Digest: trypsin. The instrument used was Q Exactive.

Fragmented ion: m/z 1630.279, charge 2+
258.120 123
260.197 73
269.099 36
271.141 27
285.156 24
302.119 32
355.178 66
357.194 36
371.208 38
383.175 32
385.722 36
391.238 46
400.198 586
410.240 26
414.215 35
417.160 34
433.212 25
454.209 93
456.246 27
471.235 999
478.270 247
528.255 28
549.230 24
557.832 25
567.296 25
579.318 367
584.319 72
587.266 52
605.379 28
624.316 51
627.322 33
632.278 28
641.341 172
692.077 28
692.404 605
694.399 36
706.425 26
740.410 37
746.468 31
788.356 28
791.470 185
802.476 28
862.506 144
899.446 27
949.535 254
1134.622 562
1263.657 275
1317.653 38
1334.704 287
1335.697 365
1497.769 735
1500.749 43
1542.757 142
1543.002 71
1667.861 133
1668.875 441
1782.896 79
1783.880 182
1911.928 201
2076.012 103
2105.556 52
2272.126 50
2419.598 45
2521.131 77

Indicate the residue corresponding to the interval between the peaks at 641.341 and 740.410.
Gap of 99.069 observed, consistent with residue mass 99.068 for valine (V).

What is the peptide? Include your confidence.
1) NVWAIGVDSDQYEDGIYAEGQSAVLTSMIK: very strong, 99%

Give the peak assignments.
260.197 y_2
357.194 internal VWA
371.208 internal WAI
383.175 b_3-17
391.238 y_3
400.198 b_3
417.160 internal VDSD
433.212 internal LTSM
454.209 b_4-17
471.235 b_4
478.270 y_4
567.296 b_5-17
579.318 y_5
584.319 b_5
624.316 b_6-17
641.341 b_6
692.404 y_6
740.410 b_7
791.470 y_7
862.506 y_8
949.535 y_9
1134.622 y_11
1263.657 y_12
1334.704 y_13
1335.697 y_13 iso1
1497.769 y_14
1667.861 y_16
1782.896 y_17
1911.928 y_18

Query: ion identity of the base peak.
m/z 471.235 is assigned as b_4, that is, the first 4 residues (NVWA), charge 1+.